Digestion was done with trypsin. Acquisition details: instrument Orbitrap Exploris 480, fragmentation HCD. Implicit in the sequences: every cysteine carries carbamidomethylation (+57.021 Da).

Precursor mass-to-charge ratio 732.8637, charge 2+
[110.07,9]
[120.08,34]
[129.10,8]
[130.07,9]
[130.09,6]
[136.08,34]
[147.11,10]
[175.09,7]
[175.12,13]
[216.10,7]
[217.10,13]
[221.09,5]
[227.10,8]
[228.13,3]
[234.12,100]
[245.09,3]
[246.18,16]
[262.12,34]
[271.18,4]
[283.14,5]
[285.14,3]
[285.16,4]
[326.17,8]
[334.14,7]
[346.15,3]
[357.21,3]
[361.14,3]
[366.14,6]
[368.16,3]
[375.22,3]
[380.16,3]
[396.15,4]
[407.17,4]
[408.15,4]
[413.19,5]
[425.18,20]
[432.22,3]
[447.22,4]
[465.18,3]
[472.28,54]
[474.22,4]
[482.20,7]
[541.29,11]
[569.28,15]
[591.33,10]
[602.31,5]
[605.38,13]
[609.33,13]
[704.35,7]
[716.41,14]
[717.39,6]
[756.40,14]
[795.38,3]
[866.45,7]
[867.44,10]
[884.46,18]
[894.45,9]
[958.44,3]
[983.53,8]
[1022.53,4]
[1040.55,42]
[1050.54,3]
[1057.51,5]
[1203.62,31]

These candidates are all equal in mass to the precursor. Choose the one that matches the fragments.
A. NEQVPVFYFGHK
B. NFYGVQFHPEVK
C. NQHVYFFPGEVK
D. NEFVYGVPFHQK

Candidate B: NFYGVQFHPEVK. The number of matched b and y ions is 1 for A, 14 for B, 3 for C and 1 for D.

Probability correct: 90%
Fragment ions: 147.11 = y1, 246.18 = y2, 375.22 = y3, 472.28 = y4, 609.33 = y5, 756.40 = y6, 884.46 = y7, 983.53 = y8, 1040.55 = y9, 1203.62 = y10, 602.31 = y10++, 262.12 = b2, 425.18 = b3, 482.20 = b4, 129.10 = y1-H2O, 130.09 = y1-NH3, 357.21 = y3-H2O, 591.33 = y5-H2O, 866.45 = y7-H2O, 867.44 = y7-NH3, 245.09 = b2-NH3, 407.17 = b3-H2O, 408.15 = b3-NH3, 465.18 = b4-NH3, 234.12 = a2, 221.09 = internal-YG, 227.10 = internal-PE, 228.13 = internal-VQ, 285.14 = internal-FH, 285.16 = internal-GVQ, 326.17 = internal-PEV, 368.16 = internal-FYG, 413.19 = internal-QFH, 432.22 = internal-GVQF, 110.07 = immonium H, 120.08 = immonium F, 136.08 = immonium Y